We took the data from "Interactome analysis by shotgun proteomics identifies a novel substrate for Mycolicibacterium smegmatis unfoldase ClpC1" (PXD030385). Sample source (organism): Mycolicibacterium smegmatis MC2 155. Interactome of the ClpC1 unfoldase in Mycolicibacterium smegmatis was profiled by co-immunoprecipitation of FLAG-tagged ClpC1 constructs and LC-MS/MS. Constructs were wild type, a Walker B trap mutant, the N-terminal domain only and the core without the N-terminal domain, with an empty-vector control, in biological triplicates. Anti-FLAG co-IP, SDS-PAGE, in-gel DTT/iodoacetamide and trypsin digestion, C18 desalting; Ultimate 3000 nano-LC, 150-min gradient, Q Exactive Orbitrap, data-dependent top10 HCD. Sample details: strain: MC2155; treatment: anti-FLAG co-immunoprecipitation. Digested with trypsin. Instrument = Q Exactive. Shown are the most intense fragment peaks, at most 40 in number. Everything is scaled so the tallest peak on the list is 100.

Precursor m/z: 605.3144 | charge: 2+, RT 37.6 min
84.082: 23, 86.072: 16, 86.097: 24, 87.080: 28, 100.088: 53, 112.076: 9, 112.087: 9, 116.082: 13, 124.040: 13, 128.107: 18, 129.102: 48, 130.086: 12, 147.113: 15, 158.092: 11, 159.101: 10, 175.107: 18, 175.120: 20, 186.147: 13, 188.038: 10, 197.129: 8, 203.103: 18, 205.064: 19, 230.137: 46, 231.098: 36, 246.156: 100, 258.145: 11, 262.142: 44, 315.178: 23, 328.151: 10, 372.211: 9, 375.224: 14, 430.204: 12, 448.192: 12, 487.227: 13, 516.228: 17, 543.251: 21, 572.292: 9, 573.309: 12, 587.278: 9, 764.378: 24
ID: GM[Oxidation]LKPVYEEK (0.90)
Modifications: oxidation on M2; Calculated mass: 1208.6111 Da; Precursor error: +2.6 ppm; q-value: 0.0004; From protein: Translation initiation factor IF-2 (infB, I7FJV9); Location: 830-839; Organism: Mycolicibacterium smegmatis; Order not fixed by the main ion series: G1-M2, L3-K4, P5-E9
Peak annotations: 84.082 imm. K-17 | 86.097 imm. L/I | 129.102 y1-18 | 130.086 y1-17 | 147.113 y1 | 205.064 b2 | 258.145 y2-18 | 764.378 y6